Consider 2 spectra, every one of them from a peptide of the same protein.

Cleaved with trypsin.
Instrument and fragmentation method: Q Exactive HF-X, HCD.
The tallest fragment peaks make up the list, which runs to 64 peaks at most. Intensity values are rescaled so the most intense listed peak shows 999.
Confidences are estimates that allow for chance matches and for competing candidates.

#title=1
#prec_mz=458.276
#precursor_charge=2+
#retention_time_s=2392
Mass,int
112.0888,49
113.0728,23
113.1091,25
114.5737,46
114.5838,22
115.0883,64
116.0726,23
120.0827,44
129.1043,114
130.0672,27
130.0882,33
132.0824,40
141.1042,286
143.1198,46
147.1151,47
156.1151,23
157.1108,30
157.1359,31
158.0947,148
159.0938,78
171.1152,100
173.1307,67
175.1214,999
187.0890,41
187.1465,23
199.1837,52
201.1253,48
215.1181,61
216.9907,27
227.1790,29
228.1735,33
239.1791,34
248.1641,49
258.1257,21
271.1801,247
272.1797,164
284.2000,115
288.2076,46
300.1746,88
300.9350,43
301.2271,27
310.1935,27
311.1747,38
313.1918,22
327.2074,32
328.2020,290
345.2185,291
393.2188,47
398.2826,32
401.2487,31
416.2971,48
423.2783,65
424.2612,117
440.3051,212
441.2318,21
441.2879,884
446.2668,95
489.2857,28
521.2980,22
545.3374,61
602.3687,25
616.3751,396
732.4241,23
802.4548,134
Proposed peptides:
1. IWAVTPTK, 99%
Ion assignments: y1-H2O (129.1043), y1-NH3 (130.0882), y1 (147.1151), immonium W (159.0938), y2 (248.1641), a2 (272.1797), b2 (300.1746), y3-H2O (327.2074), y3 (345.2185), y7-NH3++ (393.2188), y4 (446.2668), y5 (545.3374), y6 (616.3751), y7 (802.4548)

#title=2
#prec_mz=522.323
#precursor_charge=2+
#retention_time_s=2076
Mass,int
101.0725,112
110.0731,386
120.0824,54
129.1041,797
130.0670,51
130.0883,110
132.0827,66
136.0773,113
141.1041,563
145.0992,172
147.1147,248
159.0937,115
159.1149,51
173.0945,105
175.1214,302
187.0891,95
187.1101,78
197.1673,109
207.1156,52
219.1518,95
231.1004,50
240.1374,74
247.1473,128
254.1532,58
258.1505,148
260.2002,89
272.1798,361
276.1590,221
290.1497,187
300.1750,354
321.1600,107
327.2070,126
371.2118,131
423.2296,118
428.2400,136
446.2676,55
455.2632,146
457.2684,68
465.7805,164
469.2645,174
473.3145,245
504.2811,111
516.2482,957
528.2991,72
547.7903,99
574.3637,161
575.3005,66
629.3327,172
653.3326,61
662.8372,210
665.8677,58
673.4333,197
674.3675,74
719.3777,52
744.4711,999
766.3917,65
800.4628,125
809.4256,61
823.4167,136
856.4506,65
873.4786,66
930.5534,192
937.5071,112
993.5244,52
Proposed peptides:
1. IWAVTPTKK, 99%
Ion assignments: y1-H2O (129.1041), y1-NH3 (130.0883), y1 (147.1147), immonium W (159.0937), a2 (272.1798), b2 (300.1750), PTK internal (327.2070), b3 (371.2118), y8-NH3++ (457.2684), y8++ (465.7805), y4 (473.3145), y5 (574.3637), y6 (673.4333), y7 (744.4711), y8 (930.5534)
Likely co-fragmented peptide: KITETGLGHIPEDR/3 at m/z 522.62, with y1 (175.1214), y2 (290.1497), y4 (516.2482), y5 (629.3327), y6 (766.3917), b8 (800.4628), y7 (823.4167), y9 (993.5244)

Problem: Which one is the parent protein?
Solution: Methionyl-tRNA formyltransferase (fmt, A0AAW8R7H3, Carnobacterium divergens).

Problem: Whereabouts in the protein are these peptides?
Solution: IWAVTPTK (245-252), IWAVTPTKK (245-253).

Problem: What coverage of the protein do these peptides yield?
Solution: Out of 316 residues, 9; that is 3%.